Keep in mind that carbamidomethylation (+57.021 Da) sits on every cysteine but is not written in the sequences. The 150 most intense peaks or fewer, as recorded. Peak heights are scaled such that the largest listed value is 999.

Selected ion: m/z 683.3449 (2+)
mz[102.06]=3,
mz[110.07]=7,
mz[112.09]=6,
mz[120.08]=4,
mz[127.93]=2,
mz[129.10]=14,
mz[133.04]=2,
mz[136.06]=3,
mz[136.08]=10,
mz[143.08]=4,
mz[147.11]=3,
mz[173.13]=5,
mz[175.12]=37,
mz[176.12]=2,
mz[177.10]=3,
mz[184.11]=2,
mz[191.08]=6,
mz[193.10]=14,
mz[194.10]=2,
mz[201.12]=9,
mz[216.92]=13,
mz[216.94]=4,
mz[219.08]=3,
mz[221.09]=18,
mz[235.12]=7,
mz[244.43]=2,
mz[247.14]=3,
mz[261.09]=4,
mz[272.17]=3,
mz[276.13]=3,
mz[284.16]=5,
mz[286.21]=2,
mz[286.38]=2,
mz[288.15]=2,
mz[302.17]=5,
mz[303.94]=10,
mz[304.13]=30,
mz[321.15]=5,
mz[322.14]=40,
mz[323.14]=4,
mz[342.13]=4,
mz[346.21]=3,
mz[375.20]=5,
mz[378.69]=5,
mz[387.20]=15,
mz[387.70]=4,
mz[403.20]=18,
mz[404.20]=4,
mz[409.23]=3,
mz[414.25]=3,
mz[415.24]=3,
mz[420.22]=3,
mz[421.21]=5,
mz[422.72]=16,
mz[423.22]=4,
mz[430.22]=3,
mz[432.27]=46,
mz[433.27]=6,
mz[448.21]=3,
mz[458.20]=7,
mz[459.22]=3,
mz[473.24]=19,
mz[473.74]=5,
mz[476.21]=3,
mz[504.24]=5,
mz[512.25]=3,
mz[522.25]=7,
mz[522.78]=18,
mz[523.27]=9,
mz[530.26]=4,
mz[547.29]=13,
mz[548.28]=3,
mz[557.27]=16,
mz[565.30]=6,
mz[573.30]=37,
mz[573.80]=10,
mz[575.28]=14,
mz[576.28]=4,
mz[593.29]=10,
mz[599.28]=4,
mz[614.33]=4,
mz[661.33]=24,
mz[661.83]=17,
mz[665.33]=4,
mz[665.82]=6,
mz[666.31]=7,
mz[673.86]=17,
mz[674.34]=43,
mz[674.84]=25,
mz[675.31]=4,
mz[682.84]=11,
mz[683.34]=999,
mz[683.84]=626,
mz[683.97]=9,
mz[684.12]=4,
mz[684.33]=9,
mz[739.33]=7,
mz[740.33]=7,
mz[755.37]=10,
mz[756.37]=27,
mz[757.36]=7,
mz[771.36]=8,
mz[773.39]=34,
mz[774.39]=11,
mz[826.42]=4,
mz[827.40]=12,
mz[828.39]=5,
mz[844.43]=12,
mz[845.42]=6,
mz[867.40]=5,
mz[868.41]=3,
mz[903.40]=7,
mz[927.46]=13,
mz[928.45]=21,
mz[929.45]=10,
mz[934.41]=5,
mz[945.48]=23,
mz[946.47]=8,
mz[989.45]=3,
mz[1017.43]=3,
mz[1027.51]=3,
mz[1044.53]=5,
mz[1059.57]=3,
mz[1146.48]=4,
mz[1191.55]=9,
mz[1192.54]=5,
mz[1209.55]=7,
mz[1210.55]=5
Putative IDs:
1. GYTVTAPEDTRR 0.99
Modifications: none | Chemical formula: C57H92N18O21 | Precursor error: +5.0 ppm | Matched intensity: 86% | Cleavages seen: 8 of 11 | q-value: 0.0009 | Source protein: Phosphomannomutase 2 (Pmm2, Q9Z2M7) | Species: Mus musculus | Precursor neutral mass: 1364.675 Da | Stretches of unproven order: G1-Y2, P7-E8, T10-R11
Annotation:
- 175.12: y1
- 432.27: y3
- 547.29: y4
- 773.39: y6
- 387.20: y6 2+
- 844.43: y7
- 422.72: y7 2+
- 945.48: y8
- 473.24: y8 2+
- 1044.53: y9
- 522.78: y9 2+
- 573.30: y10 2+
- 221.09: b2
- 322.14: b3
- 421.21: b4
- 522.25: b5
- 593.29: b6
- 934.41: b9
- 1191.55: b11
- 414.25: y3-H2O
- 415.24: y3-NH3
- 530.26: y4-NH3
- 755.37: y6-H2O
- 756.37: y6-NH3
- 378.69: y6-NH3 2+
- 826.42: y7-H2O
- 827.40: y7-NH3
- 927.46: y8-H2O
- 928.45: y8-NH3
- 1027.51: y9-NH3
- 304.13: b3-H2O
- 403.20: b4-H2O
- 504.24: b5-H2O
- 575.28: b6-H2O
- 193.10: a2
- 565.30: a6
- 674.34: precursor-H2O 2+
- 683.34: precursor 2+
- 173.13: int TV-CO
- 201.12: int TV
- 302.17: int TVT
- 342.13: int PED
- 599.28: int PEDTR
- 102.06: imm E
- 112.09: imm R-NH3
- 136.08: imm Y
- 176.12: y1 iso1
- 194.10: a2 iso1
- 323.14: b3 iso1
- 387.70: y6 2+ iso1
- 404.20: b4-H2O iso1
- 423.22: y7 2+ iso1
- 473.74: y8 2+ iso1
- 573.80: y10 2+ iso1
- 674.84: precursor-H2O 2+ iso1
- 683.84: precursor 2+ iso1
- 757.36: y6-NH3 iso1
- 774.39: y6 iso1
- 845.42: y7 iso1
- 929.45: y8-NH3 iso1
- 946.47: y8 iso1

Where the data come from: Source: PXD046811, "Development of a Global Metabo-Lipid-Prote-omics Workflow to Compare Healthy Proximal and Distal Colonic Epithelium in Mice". The sample was sourced from Mus musculus. Sample details: genotype: wild type; health: healthy. The digesting enzyme was trypsin. Fragment spectra were generated by HCD and measured on Q Exactive HF-X.